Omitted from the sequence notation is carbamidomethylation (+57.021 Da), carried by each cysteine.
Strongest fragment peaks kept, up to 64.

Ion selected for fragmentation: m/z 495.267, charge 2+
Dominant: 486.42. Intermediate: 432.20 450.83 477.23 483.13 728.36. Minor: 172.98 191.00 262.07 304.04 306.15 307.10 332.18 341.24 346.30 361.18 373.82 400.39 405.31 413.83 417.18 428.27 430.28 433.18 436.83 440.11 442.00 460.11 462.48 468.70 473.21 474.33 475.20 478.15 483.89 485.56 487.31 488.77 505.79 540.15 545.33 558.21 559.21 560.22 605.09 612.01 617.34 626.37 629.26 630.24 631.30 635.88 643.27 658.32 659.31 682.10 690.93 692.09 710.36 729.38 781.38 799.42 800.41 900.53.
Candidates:
- TASVAQAVATA, 99%
Elemental formula: C41H72N12O16
Theoretical neutral mass: 988.5189 Da
Explained intensity: 43%
Protein match: Uncharacterized protein (CHLRE_09g392579v5, A8J070)
Species: Chlamydomonas reinhardtii
Observed mass: 988.519 Da
Residues the ladder does not order: T1-V4
Peak annotations: 191.00 [y(2)]; 262.07 [y(3)]; 361.18 [y(4)]; 430.28 [b(5)]; 432.20 [y(5)]; 433.18 [y(5) M+1]; 486.42 [prec-H2O^2+]; 540.15 [b(6)-H2O]; 558.21 [b(6)]; 559.21 [b(6) M+1]; 629.26 [b(7)]; 630.24 [b(7) M+1]; 631.30 [y(7)]; 710.36 [b(8)-H2O]; 728.36 [b(8)]; 729.38 [b(8) M+1]; 781.38 [b(9)-H2O]; 799.42 [b(9)]; 900.53 [b(10)]

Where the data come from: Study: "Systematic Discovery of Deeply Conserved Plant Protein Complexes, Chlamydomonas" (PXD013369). The sample is from Chlamydomonas reinhardtii. The sample: run type: fraction series; strain: UTEX 2337 (cell wall-less); material: whole cells; extract: nuclear extract (CelLytic PN kit); method: size exclusion fractionation (BioSep-SEC-s4000), Orbitrap Fusion; fraction: 14. Cleaved with trypsin. MS2 resolution: low (0.5 m/z tolerance).